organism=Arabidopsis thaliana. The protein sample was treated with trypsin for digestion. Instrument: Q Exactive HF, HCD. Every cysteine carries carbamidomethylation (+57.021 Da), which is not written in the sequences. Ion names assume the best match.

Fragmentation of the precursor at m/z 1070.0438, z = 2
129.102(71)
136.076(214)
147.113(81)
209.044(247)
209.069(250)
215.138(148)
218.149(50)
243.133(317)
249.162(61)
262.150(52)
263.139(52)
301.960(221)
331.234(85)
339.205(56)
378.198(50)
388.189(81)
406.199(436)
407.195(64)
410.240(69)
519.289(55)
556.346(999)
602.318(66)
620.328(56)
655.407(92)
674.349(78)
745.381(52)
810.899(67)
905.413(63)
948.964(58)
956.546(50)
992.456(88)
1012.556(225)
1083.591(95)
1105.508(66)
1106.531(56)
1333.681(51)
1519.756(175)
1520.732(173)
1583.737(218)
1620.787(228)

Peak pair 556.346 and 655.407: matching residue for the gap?
Measured gap 99.061 versus residue mass 99.068: a match to valine (V).

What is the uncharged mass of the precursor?
Multiplying (m/z − 1.00728) by 2 gives a neutral mass of 2138.073 Da.

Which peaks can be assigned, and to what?
147.11 y1+ +K, 218.15 y2+ +A, 331.23 y3+ +L, 556.35 y5+ +PQ, 655.41 y6+ +V, 1012.56 y9+ +GHY, 1083.59 y10+ +A, 1333.68 y12+ +SY, 1519.76 y14+ +GE, 1620.79 y15+ +T, 810.90 y15++, 948.96 y17++ +YI, 243.13 b2+ +EI, 406.20 b3+ +Y, 620.33 b5+ +IT, 1583.74 b14+, 129.10 y1-H2O+, 388.19 b3-H2O+, 602.32 b5-H2O+, 215.14 a2+, 378.20 a3+, 263.14 YV internal, 339.21 PQL internal, 410.24 PQLA internal, 136.08 immonium Y

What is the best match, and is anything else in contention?
1. EIYITGESYAGHYVPQLAK (almost certain, 99%)

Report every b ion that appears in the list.
b2, b3, b5 and b14.

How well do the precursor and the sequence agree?
Expected m/z 1070.0415; deviation +2.2 ppm.

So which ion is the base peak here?
The peak at m/z 556.346 comes from y5+, that is, the last 5 residues (PQLAK), charge 1+.